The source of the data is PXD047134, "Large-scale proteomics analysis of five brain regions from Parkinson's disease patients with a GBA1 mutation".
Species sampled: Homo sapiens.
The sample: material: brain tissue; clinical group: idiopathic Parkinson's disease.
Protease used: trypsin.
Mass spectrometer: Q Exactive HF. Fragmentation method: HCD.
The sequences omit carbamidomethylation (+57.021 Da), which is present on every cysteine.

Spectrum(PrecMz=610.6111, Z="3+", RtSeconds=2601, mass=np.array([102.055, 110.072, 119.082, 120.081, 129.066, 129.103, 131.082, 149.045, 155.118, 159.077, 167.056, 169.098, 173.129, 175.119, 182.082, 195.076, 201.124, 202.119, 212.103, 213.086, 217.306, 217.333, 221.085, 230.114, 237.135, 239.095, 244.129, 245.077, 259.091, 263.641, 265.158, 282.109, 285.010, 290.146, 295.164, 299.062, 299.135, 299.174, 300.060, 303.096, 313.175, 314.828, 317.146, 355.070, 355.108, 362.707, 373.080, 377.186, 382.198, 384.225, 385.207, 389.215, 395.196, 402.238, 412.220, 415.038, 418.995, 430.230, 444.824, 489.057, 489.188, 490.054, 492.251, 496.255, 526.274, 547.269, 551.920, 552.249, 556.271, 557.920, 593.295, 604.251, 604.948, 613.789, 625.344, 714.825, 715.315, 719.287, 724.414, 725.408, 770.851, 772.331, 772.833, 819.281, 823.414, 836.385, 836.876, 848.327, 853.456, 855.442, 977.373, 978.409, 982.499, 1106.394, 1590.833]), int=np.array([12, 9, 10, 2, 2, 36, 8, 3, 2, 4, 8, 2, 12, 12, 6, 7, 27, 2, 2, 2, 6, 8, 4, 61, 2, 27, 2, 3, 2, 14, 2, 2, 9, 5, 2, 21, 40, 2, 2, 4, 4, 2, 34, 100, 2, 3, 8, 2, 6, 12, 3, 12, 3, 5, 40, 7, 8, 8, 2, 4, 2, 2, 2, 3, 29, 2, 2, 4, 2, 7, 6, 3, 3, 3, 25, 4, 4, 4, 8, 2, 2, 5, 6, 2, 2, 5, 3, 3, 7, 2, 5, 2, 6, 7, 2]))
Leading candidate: SAKDSDDEEEVVHVDR, probability 0.99
Modifications: none; Molecular formula: C73H116N22O33; Calculated monoisotopic mass: 1828.8075 Da; Mass error: +2.2 ppm; Share of listed intensity explained: 26%; Protein's organism: Homo sapiens; Precursor neutral mass: 1828.811 Da; Residues whose order the peaks leave open: S1-A2, S5-D6
Fragment assignments: 175.12: y1 +R | 290.15: y2 +D | 389.22: y3 +V | 526.27: y4 +H | 263.64: y4^2 | 625.34: y5 +V | 313.18: y5^2 | 724.41: y6 +V | 362.71: y6^2 | 853.46: y7 +E | 982.50: y8 +E | 556.27: y9^2 +E | 613.79: y10^2 +D | 714.83: y12^2 +SD | 772.33: y13^2 +D | 836.39: y14^2 +K | 557.92: y14^3 | 159.08: b2 +SA | 604.25: b6 | 719.29: b7 +D | 848.33: b8 +E | 977.37: b9 +E | 489.19: b9^2 | 770.85: b14^2 | 547.27: y9-18^2 | 131.08: a2 | 102.06: imm E | 110.07: imm H | 772.83: y13^2 isotope